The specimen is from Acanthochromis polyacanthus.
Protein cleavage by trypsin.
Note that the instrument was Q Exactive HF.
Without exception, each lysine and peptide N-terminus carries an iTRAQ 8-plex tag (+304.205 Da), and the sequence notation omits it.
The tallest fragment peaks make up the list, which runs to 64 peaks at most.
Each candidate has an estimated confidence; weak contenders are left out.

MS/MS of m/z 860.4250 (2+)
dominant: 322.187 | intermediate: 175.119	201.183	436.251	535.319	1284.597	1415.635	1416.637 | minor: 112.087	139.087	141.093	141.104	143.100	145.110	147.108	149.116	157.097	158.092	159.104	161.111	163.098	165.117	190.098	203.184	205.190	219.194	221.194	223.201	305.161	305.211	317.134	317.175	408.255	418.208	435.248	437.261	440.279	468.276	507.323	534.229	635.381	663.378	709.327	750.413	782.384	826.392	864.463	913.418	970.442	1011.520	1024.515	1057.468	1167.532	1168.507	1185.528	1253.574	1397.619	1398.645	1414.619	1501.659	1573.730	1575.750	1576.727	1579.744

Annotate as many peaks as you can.
  175.119 y(1)
  322.187 y(2)
  709.327 y(6)
  913.418 y(8)
  970.442 y(9)
  1057.468 y(10)
  1185.528 y(11)
  1284.597 y(12)
  436.251 b(1)
  535.319 b(2)
  663.378 b(3)
  750.413 b(4)
  864.463 b(6)
  1011.520 b(7)
  1398.645 b(11)
  158.092 y(1)-NH3
  305.161 y(2)-NH3
  534.229 y(4)-NH3
  1167.532 y(11)-H2O
  1168.507 y(11)-NH3
  408.255 a(1)
  507.323 a(2)
  635.381 a(3)
  112.087 imm. R-NH3
  305.211 tag ion

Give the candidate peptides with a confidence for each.
#1 MVQSGGFSANDFR (confidence 99%)
Further peaks fit a co-eluting peptide: YGGDEIPYSPYR, 2+, precursor 860.92. Ions: y(6) 782.384, b(5) 826.392, y(8) 1024.515, y(11) 1253.574